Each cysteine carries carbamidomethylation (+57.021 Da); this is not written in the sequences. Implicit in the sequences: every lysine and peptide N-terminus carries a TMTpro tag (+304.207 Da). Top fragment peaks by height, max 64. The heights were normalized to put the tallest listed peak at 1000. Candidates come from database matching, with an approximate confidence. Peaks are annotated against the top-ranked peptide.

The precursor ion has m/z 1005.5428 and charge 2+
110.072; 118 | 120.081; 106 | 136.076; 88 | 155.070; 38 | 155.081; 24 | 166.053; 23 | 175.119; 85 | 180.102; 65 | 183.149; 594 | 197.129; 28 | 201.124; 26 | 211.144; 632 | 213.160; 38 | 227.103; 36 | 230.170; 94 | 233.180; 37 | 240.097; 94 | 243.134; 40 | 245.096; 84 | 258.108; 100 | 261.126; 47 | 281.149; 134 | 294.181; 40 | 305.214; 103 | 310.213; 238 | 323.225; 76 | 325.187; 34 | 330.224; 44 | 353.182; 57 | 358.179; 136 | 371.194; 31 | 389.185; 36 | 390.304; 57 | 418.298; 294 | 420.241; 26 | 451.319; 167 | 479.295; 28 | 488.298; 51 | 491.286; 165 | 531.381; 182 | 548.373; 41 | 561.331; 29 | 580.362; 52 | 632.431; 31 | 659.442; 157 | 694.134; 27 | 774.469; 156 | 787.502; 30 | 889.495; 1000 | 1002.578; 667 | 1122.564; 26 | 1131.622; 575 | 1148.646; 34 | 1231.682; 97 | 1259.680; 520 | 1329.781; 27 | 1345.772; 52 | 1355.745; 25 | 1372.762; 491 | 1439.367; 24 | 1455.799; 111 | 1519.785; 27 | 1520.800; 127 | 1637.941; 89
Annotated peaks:
| m/z | ion |
|---|---|
| 889.495 | b5 |
| 1002.578 | b6 |
| 211.144 | internal-PI |
| 183.149 | internal-PI-CO |
| 1131.622 | b7 |
| 1259.680 | b8 |
| 1372.762 | b9 |
| 418.298 | b1 |
| 310.213 | internal-PIV |
| 531.381 | b2 |
| 491.286 | y4 |
| 659.442 | b3 |
| 774.469 | b4 |
| 358.179 | internal-LM[+15.9949]P |
| 281.149 | y2 |
| 1455.799 | b10-CH4SO |
| 305.214 | tag ion |
| 258.108 | internal-EQ |
| 1231.682 | a8 |
| 240.097 | internal-EQ-H2O |
| 136.076 | immonium Y |
| 245.096 | internal-M[+15.9949]P |
| 390.304 | a1 |
| 353.182 | internal-IEQ-H2O |
| 261.126 | internal-LM[+15.9949] |
| 243.134 | internal-IE |
| 213.160 | internal-IV |
| 389.185 | internal-QLM[+15.9949] |
| 371.194 | internal-IEQ |
| 1519.785 | b10 |
| 1355.745 | b9-NH3 |
Candidate: ILQDDIEQLM[+15.9949]PIVY (confident, 99%)
PTMs: oxidation on M10
Intensity explained: 80%
Cleavages seen: 11 of 13
Precursor neutral mass: 2009.071 Da
Termini: one end was not made by the enzyme
Residues whose order the peaks leave open: P11-I12, V13-Y14

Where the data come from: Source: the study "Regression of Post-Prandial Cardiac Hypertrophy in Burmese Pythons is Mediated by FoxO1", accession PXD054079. The sample was obtained from Python bivittatus. The sample: material: heart ventricle tissue; mixed: pooled feeding timepoints (TMT multiplex). Enzyme used for proteolysis: trypsin. Recorded on Q Exactive HF-X. Processing: isotope clusters collapsed and converted to charge 1; other peaks left as measured.